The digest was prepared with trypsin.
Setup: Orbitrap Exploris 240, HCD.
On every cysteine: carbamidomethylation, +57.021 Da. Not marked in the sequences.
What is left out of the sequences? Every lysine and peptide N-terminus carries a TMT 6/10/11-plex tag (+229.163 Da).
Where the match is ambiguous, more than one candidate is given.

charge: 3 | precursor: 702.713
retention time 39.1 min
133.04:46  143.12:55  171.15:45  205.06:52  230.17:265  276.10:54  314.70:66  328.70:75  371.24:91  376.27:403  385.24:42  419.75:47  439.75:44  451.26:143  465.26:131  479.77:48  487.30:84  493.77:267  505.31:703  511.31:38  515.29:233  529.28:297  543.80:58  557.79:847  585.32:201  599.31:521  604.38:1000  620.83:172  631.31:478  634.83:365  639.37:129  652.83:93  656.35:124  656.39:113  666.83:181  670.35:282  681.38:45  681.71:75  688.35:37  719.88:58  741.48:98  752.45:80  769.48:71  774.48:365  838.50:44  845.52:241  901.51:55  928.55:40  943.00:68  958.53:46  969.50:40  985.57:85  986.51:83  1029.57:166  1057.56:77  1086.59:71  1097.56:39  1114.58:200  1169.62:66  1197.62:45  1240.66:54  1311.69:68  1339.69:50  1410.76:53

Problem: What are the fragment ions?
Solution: imm(C(cam)) at 133.04 | int GM[Oxidation] at 205.06 | intact tag at 230.17 | int AGM[Oxidation] at 276.10 | b4++ at 328.70 | y1 at 376.27 | b5++ at 385.24 | b6++ at 465.26 | y2-H2O at 487.30 | b7++ at 493.77 | y2 at 505.31 | b3-NH3 at 511.31 | b8++ at 529.28 | b9++ at 557.79 | y3 at 604.38 | b10++ at 631.31 | b4-NH3 at 639.37 | b4 at 656.39 | b11++ at 666.83 | prec-CH4SO+++ at 681.38 | prec-CH4SO+++ isotope at 681.71 | a5 at 741.48 | b5-NH3 at 752.45 | b5 at 769.48 | y5 at 774.48 | y6 at 845.52 | y7-CH4SO at 928.55 | b7-NH3 at 969.50 | y8-CH4SO at 985.57 | a8 at 1029.57 | b8 at 1057.56 | a9 at 1086.59 | b9-NH3 at 1097.56 | b9 at 1114.58 | b10-CH4SO at 1197.62 | b12-CH4SO at 1339.69

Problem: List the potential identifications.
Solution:
  RAAQLCGAGM[Oxidation]AAVVEK: near certain

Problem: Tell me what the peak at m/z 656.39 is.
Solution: The signal at m/z 656.39 corresponds to b4, namely the first 4 residues (RAAQ), charge 1+.